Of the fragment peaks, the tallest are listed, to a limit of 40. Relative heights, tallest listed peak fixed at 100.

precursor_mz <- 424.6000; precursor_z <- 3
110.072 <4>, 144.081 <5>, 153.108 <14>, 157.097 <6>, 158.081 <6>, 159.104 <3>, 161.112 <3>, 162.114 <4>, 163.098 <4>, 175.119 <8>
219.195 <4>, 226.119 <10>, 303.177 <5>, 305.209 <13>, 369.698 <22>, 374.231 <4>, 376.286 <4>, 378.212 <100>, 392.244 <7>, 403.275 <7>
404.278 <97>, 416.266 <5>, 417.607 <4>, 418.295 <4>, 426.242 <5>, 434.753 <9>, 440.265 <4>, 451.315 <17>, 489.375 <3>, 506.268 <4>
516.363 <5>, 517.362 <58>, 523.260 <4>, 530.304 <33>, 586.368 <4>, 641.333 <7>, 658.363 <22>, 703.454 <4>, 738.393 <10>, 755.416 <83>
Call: [iTRAQ8plex]-VLPQNLQR, fairly confident, 90%
Mods: an iTRAQ 8-plex tag on the N-terminus
Elemental formula: C49[13C]7H98N17[15N]O15
Precursor mass error: +9.2 ppm
Bonds covered: 7 of 7
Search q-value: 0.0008
Neutral mass: 1270.778 Da
Order taken from the database: none
Assignments: 175.119 y1, 226.119 internal PQ, 303.177 y2, 369.698 y6-NH3++, 376.286 a1, 378.212 y6++, 404.278 b1, 416.266 y3, 426.242 y7-NH3++, 434.753 y7++, 489.375 a2, 517.362 b2, 530.304 y4, 641.333 y5-NH3, 658.363 y5, 738.393 y6-NH3, 755.416 y6

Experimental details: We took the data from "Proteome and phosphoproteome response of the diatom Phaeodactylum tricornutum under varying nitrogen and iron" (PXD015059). Source species: Phaeodactylum tricornutum. The protease here was trypsin. Data acquired on LTQ Orbitrap Velos.